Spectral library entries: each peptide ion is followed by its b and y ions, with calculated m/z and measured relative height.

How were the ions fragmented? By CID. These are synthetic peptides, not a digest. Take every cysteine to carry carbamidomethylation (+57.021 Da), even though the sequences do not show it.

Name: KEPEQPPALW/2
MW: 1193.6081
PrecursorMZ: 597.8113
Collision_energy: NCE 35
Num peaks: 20
205.097 196 y1
258.145 23 b2
318.181 180 y2
355.179 28 b6^2
355.198 28 b3
389.218 7 y3
439.224 16 b8^2
484.240 77 b4
486.271 64 y4
495.766 151 b9^2
583.324 999 y5
612.299 780 b5
709.352 25 b6
711.382 50 y6
806.404 17 b7
840.425 3 y7
877.441 324 b8
937.478 161 y8
990.525 522 b9
1066.520 7 y9

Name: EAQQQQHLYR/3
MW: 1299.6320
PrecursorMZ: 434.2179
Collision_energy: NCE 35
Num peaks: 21
175.119 118 y1
201.087 72 b2
226.137 34 y3^2
294.666 90 y4^2
329.146 16 b3
338.182 32 y2
358.696 154 y5^2
422.725 999 y6^2
425.694 867 b7^2
451.266 24 y3
457.204 24 b4
482.236 29 b8^2
486.754 238 y7^2
550.783 151 y8^2
563.767 43 b9^2
585.263 35 b5
586.302 24 y9^2
588.325 23 y4
713.321 10 b6
716.384 3 y5
850.380 1 b7

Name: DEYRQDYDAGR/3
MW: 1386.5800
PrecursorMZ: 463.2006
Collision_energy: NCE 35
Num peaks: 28
152.092 1 y3^2
175.119 5 y1
209.606 5 y4^2
232.140 41 y2
245.077 229 b2
282.624 16 b4^2
291.138 43 y5^2
303.178 127 y3
346.654 22 b5^2
348.651 9 y6^2
404.167 85 b6^2
408.140 22 b3
412.680 25 y7^2
418.204 373 y4
485.699 160 b7^2
490.731 92 y8^2
543.212 91 b8^2
564.241 80 b4
572.263 999 y9^2
578.731 13 b9^2
581.268 94 y5
636.784 8 y10^2
692.300 14 b5
696.295 32 y6
807.327 65 b6
824.353 4 y7
970.390 4 b7
1085.417 1 b8

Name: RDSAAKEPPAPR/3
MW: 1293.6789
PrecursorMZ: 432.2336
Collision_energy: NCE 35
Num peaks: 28
175.119 12 y1
180.087 1 b3^2
220.634 148 y4^2
251.124 1 b5^2
269.161 999 y5^2
272.135 130 b2
272.172 130 y2
315.172 25 b6^2
333.682 8 y6^2
343.209 48 y3
359.167 6 b3
379.693 576 b7^2
397.730 30 y7^2
430.204 1 b4
433.248 1 y8^2
440.262 383 y4
476.746 7 b9^2
501.242 308 b5
512.265 58 b10^2
512.283 58 y10^2
537.314 782 y5
560.791 7 b11^2
569.796 7 y11^2
629.337 336 b6
666.357 85 y6
758.379 347 b7
794.452 4 y7
865.489 1 y8

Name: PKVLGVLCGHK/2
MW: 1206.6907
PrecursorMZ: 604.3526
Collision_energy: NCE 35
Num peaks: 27
226.155 612 b2
248.168 25 b5^2
284.172 69 y2
325.223 505 b3
341.193 190 y3
354.244 19 b7^2
357.192 66 y6^2
385.703 56 y7^2
434.260 127 b8^2
438.307 414 b4
442.245 71 y8^2
462.770 67 b9^2
491.779 147 y9^2
495.329 999 b5
501.224 394 y4
531.300 679 b10^2
555.826 192 y10^2
614.308 334 y5
707.481 255 b7
713.376 219 y6
770.398 982 y7
867.512 101 b8
883.482 934 y8
924.534 53 b9
982.550 984 y9
1061.592 584 b10
1110.645 20 y10

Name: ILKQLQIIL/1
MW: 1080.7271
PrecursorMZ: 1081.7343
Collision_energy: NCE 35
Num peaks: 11
355.270 20 b3
483.329 81 b4
486.329 5 y4
596.413 161 b5
599.413 3 y5
724.472 410 b6
727.471 17 y6
837.556 619 b7
855.566 63 y7
950.640 999 b8
968.650 28 y8

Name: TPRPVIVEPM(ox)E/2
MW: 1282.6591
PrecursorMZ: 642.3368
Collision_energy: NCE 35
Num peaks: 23
199.108 1 b2
276.169 1 b5^2
295.096 88 y2
355.209 21 b3
382.245 1 b7^2
392.149 900 y3
446.766 4 b8^2
452.262 1 b4
495.293 21 b9^2
521.191 107 y4
543.287 4 y9^2
551.330 42 b5
568.810 149 b10^2
620.260 55 y5
664.414 150 b6
733.344 23 y6
763.482 357 b7
832.412 1 y7
892.525 999 b8
929.465 29 y8
989.578 9 b9
1085.566 2 y9
1136.613 7 b10

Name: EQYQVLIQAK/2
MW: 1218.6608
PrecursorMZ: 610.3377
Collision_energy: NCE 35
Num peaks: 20
218.150 82 y2
258.108 35 b2
336.226 1 y6^2
346.208 531 y3
400.255 13 y7^2
421.172 19 b3
459.293 643 y4
481.787 172 y8^2
545.816 15 y9^2
549.230 18 b4
572.377 999 y5
648.299 56 b5
671.445 384 y6
761.383 76 b6
799.504 178 y7
874.467 86 b7
962.567 236 y8
1002.525 31 b8
1073.563 41 b9
1090.625 1 y9

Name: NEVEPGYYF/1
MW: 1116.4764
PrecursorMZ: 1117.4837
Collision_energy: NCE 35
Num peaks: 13
329.150 4 y2
343.161 6 b3
472.204 8 b4
492.213 6 y3
549.234 2 y4
569.257 2 b5
626.278 8 b6
646.287 999 y5
775.330 96 y6
789.341 270 b7
874.398 20 y7
952.405 261 b8
1003.441 6 y8

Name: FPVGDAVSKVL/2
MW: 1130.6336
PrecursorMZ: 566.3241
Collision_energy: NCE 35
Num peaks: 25
231.170 123 y2
245.128 125 b2
273.186 1 y5^2
344.197 97 b3
359.265 43 y3
366.219 2 y7^2
394.729 3 y8^2
401.218 29 b4
444.263 35 y9^2
446.297 108 y4
451.243 148 b9^2
492.790 410 y10^2
500.777 999 b10^2
516.245 110 b5
545.366 58 y5
587.282 43 b6
616.403 94 y6
686.351 216 b7
731.430 51 y7
773.383 144 b8
788.451 286 y8
887.520 204 y9
901.478 566 b9
984.572 29 y10
1000.546 84 b10

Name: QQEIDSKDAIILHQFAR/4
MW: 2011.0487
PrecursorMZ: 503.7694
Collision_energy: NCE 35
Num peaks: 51
175.119 4 y1
197.116 2 y3^2
220.119 1 y5^3
246.156 4 y2
257.124 3 b2
261.145 4 y4^2
295.508 4 y7^3
329.675 33 y5^2
333.203 7 y8^3
356.882 3 y9^3
386.167 35 b3
386.217 35 y6^2
393.224 15 y3
395.224 3 y10^3
415.206 10 b7^2
437.923 28 y11^3
442.759 49 y7^2
466.933 999 y12^3
472.720 4 b8^2
497.932 10 b13^3
499.251 1 b4
499.301 1 y8^2
508.238 1 b9^2
521.283 38 y4
534.819 32 y9^2
542.970 132 y14^3
564.780 2 b10^2
589.641 6 b15^3
592.333 62 y10^2
613.320 9 b16^3
614.278 38 b5
621.322 3 b11^2
628.671 8 y16^3
656.380 8 y11^2
658.342 24 y5
677.864 4 b12^2
699.896 6 y12^2
701.310 2 b6
746.394 5 b13^2
757.410 4 y13^2
771.426 14 y6
813.952 1 y14^2
829.405 1 b7
878.473 1 y15^2
884.510 4 y7
919.476 1 b16^2
942.502 1 y16^2
997.594 1 y8
1015.469 1 b9
1068.631 1 y9
1128.553 1 b10

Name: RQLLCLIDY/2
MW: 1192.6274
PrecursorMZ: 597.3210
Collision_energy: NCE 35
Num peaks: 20
182.081 119 y1
256.171 1 b4^2
285.167 15 b2
297.108 588 y2
336.187 8 b5^2
392.729 102 b6^2
398.251 44 b3
410.192 94 y3
449.271 340 b7^2
506.784 667 b8^2
511.335 223 b4
523.276 103 y4
671.366 153 b5
683.307 134 y5
784.450 306 b6
796.391 24 y6
897.534 999 b7
909.475 11 y7
1012.561 353 b8
1037.534 2 y8

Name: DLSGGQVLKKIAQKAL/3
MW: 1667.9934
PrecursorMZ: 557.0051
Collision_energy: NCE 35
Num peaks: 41
166.121 3 y3^2
203.139 51 y2
229.118 379 b2
230.150 43 y4^2
265.668 2 y5^2
316.150 103 b3
322.211 40 y6^2
331.234 42 y3
373.172 20 b4
386.258 82 y7^2
430.193 14 b5
449.753 7 b9^2
450.305 80 y8^2
459.293 82 y4
513.801 181 b10^2
530.330 302 y5
556.382 1 y10^2
558.252 2 b6
570.343 154 b11^2
605.861 77 b12^2
620.411 259 y11^2
643.414 154 y6
648.922 197 y12^2
657.320 57 b7
669.891 47 b13^2
677.432 999 y13^2
733.938 492 b14^2
769.457 310 b15^2
770.404 130 b8
771.509 89 y7
777.490 37 y15^2
898.499 28 b9
899.604 35 y8
1012.688 15 y9
1026.594 30 b10
1111.756 11 y10
1139.678 2 b11
1210.715 3 b12
1239.815 1 y11
1296.836 1 y12
1338.774 1 b13

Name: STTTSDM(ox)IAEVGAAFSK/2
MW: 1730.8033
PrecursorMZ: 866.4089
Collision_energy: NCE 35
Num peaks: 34
290.135 4 b3
381.213 181 y3
391.182 19 b4
440.232 2 y9^2
452.250 239 y4
478.214 8 b5
523.287 127 y5
570.292 6 y11^2
580.309 999 y6
593.241 44 b6
627.805 11 y12^2
671.321 22 y13^2
679.377 501 y7
721.845 230 y14^2
740.277 54 b7
772.369 203 y15^2
808.420 449 y8
822.893 19 y16^2
853.361 144 b8
879.457 593 y9
924.398 79 b9
992.541 213 y10
1053.440 155 b10
1139.577 133 y11
1152.509 367 b11
1209.530 56 b12
1254.604 202 y12
1280.568 119 b13
1341.635 216 y13
1351.605 131 b14
1442.683 75 y14
1498.673 105 b15
1543.731 15 y15
1585.705 31 b16